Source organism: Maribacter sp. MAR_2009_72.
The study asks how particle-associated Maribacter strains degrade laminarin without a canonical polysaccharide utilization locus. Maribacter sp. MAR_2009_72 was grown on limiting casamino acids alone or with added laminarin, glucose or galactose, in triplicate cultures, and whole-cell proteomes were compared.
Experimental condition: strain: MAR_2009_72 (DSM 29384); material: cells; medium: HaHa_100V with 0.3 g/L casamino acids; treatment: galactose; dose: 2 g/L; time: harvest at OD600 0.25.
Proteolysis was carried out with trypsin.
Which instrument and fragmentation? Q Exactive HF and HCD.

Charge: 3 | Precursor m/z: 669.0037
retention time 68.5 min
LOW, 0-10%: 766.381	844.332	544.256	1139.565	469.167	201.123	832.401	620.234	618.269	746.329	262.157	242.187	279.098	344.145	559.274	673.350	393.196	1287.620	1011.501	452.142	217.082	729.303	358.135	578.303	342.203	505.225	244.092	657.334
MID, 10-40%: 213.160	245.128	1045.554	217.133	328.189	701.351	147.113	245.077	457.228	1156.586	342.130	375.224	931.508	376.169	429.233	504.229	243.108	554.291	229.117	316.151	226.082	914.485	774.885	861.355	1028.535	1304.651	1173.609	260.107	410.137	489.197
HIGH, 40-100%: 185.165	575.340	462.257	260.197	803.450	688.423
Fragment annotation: {"147.113": "y1", "260.197": "y2", "375.224": "y3", "462.257": "y4", "575.340": "y5", "688.423": "y6", "803.450": "y7", "931.508": "y8", "1045.554": "y9", "1173.609": "y10", "1304.651": "y11", "774.885": "y13++", "213.160": "b2", "328.189": "b3", "457.228": "b4", "701.351": "b6", "242.187": "y2-H2O", "914.485": "y8-NH3", "1028.535": "y9-NH3", "1156.586": "y10-NH3", "578.303": "y10-H2O++", "1287.620": "y11-NH3", "766.381": "y13-NH3++", "185.165": "a2", "429.233": "a4", "201.123": "IS internal", "217.082": "DE-CO internal", "217.133": "PF-CO internal", "229.117": "ID internal", "243.108": "QN internal", "244.092": "QD internal", "245.077": "DE internal", "245.128": "PF internal", "260.107": "MQ internal", "316.151": "ISD internal", "342.130": "DEP internal", "342.203": "DII internal", "358.135": "NQD internal", "376.169": "PFM internal", "489.197": "DEPF internal", "504.229": "PFMQ internal", "618.269": "PFMQN internal", "746.329": "PFMQNQ internal"}
Call: VIDEPFMQNQDIISDLK
Probability correct: 99%
Modifications: none | Formula: C88H141N21O30S | Calculated monoisotopic mass: 2003.9874 Da | Matched intensity: 85% | Backbone bonds with an ion: 14 of 16 | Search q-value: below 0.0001 | Neutral mass: 2003.989 Da | Order not fixed by the main ion series: V1-I2, P5-F6